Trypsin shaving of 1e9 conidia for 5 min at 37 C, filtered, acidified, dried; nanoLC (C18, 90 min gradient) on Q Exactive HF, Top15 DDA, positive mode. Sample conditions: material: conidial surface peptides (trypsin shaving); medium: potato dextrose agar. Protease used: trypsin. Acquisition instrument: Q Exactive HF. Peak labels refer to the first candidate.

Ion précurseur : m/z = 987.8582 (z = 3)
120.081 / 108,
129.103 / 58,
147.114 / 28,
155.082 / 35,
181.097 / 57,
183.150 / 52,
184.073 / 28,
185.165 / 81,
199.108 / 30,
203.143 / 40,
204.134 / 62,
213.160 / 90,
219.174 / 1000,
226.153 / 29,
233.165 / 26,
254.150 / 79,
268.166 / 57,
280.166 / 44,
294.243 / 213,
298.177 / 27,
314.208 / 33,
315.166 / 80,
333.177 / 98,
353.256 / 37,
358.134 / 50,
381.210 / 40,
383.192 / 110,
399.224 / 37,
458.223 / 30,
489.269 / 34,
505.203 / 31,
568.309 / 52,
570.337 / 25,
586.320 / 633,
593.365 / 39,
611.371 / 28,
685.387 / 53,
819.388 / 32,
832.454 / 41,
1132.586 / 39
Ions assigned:
147.114  y1 +K
204.134  y2 +G
333.177  y3 +E
489.269  y5 +GV
586.320  y6 +P
685.387  y7 +V
832.454  y8 +F
213.160  b2 +IV
314.208  b3 +T
611.371  b6 +PTV
1132.586  b10
129.103  y1-H2O
315.166  y3-H2O
568.309  y6-H2O
593.365  b6-H2O
185.165  a2
155.082  int PG
181.097  int TP-H2O
199.108  int TP
254.150  int VPG
268.166  int PLG
280.166  int VTP-H2O
298.177  int VTP
358.134  int NNE
383.192  int PGVE
399.224  int VTPT
505.203  int NNEF
120.081  imm. F
Best match: IVTPTVTYEQPLGLFINNEFVPGVEGK
Estimated confidence: 90%
Other contenders: none found
PTMs: none
Chemical formula: C138H213N31O41
Monoisotopic mass: 2960.5535 Da
Explained intensity: 58%
Backbone bonds with an ion: 11 of 26
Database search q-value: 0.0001
Cleavage: one end was not made by the enzyme